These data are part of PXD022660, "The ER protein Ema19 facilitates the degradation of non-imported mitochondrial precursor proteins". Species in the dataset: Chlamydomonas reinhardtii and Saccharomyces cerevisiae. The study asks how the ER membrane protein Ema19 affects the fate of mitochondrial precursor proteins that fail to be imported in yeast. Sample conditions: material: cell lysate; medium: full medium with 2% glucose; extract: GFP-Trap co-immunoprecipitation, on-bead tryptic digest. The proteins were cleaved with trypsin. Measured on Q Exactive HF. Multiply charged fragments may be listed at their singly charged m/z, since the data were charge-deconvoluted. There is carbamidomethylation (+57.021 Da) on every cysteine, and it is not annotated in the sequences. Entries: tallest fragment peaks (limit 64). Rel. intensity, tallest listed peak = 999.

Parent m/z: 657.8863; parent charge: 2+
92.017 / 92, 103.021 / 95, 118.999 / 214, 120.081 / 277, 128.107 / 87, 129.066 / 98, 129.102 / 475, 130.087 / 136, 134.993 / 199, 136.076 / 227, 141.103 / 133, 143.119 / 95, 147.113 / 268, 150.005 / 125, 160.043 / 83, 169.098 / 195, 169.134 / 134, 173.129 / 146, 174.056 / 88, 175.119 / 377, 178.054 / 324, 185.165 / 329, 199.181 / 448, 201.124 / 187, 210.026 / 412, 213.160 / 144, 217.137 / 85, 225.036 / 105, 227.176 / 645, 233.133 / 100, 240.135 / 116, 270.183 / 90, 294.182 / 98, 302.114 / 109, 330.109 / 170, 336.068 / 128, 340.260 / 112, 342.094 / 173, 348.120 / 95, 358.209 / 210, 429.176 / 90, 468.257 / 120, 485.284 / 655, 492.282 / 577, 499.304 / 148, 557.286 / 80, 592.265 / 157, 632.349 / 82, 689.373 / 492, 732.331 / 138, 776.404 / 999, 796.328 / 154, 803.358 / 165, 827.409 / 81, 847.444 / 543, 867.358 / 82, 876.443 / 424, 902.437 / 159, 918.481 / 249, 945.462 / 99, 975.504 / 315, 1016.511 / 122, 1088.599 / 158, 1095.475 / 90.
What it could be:
- ILIVGTSVSSPNK (confidence 90%)
Modifications: none; Calculated monoisotopic mass: 1313.7555 Da; Cleavages seen: 5 of 12; Protein: Protein MUK1 (MUK1, Q02866); Residues whose order the peaks leave open: G5-S10, P11-N12
Peak identities: y1 = 147.113, y3 = 358.209, y9 = 876.443, y10 = 975.504, y11 = 1088.599, b2 = 227.176, b3 = 340.260, y1-H2O = 129.102, y1-NH3 = 130.087, a2 = 199.181